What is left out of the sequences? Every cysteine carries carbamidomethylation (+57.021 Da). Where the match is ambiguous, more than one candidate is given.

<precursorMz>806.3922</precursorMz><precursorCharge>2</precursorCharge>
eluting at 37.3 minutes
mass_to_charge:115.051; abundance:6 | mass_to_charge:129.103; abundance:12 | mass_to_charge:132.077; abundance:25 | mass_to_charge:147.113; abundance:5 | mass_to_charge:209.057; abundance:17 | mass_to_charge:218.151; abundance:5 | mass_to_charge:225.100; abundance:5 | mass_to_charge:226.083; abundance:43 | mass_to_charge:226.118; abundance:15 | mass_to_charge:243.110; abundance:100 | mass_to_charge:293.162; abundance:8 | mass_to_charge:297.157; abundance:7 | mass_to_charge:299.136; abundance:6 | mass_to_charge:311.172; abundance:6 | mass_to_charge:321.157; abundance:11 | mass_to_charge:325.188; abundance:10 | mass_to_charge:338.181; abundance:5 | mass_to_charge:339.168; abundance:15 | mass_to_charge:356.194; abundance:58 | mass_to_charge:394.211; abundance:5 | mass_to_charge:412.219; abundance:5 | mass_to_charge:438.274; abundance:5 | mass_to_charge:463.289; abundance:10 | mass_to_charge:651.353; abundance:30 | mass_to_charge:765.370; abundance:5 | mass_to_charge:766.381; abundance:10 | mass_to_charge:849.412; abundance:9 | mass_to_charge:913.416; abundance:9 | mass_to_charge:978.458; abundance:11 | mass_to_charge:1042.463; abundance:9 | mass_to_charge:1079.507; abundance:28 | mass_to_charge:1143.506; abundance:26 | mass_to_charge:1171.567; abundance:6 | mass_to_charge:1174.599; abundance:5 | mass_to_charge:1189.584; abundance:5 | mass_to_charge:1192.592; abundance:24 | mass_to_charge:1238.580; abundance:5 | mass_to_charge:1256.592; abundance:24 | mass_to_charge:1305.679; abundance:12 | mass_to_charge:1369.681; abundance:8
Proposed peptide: NQILTEM(+15.99)DGMSTKK
Match confidence: 99%
Formula: C65H114N18O25S2
Monoisotopic mass: 1610.7644 Da
Share of listed intensity explained: 75%
Bond coverage: 9 of 13
Protein match: Transitional endoplasmic reticulum ATPase (VCP, P55072)
Residues: 602-615
Species: Homo sapiens
Observed mass: 1610.770 Da
Order not shown by the fragments: N1-Q2, G9-M10, S11-K13
Identified fragments: y(1)-H2O+ = 129.10; y(1)+ = 147.11; b(2)-H2O+ = 225.10; b(2)-NH3+ = 226.08; b(2)+ = 243.11; b(3)-H2O+ = 338.18; b(3)-NH3+ = 339.17; b(3)+ = 356.19; y(4)+ = 463.29; y(6)+ = 651.35; y(7)+ = 766.38; y(8)-CH4SO+ = 849.41; y(8)+ = 913.42; y(9)-CH4SO+ = 978.46; y(9)+ = 1042.46; y(10)-CH4SO+ = 1079.51; y(10)+ = 1143.51; y(11)-CH4SO+ = 1192.59; y(11)-H2O+ = 1238.58; y(11)+ = 1256.59; y(12)-CH4SO+ = 1305.68; y(12)+ = 1369.68

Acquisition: organism=Homo sapiens. MS/MS fragmentation: HCD.